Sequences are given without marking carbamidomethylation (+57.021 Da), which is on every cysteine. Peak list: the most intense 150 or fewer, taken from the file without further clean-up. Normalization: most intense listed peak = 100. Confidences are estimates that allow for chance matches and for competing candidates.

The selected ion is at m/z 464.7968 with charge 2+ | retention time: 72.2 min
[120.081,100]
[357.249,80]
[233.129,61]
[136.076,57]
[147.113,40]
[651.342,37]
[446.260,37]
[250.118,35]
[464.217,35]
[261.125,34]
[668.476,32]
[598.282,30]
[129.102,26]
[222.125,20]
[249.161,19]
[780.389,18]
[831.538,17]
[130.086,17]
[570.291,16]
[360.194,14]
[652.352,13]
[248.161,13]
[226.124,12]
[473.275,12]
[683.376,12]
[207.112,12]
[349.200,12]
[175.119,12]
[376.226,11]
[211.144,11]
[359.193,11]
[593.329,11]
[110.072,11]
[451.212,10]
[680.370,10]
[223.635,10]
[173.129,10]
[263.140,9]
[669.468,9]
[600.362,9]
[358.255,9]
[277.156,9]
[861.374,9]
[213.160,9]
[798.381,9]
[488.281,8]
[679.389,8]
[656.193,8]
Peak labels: [(129.102, "y1-H2O"), (130.086, "y1-NH3"), (136.076, "imm Y"), (147.113, "y1"), (233.129, "a2"), (261.125, "b2"), (357.249, "y3"), (358.255, "y3 isotope"), (360.194, "b3"), (376.226, "internal YVI"), (473.275, "b4"), (668.476, "y6"), (831.538, "y7")]
Match: PYVIVPLK (prob. 99%)
Backbone bonds with an ion: 6 of 7; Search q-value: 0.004; Order not fixed by the main ion series: P6-L7

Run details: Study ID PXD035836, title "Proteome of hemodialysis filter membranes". Source species: Homo sapiens. Sample details: material: hemodialysis membrane eluate; clinical group: end stage renal disease; treatment: hemodialysis; extract: chaotropic buffer elution; time: day 9; method: Orbitrap Exploris 480 with FAIMS. The digestion used trypsin. Fragmented using HCD.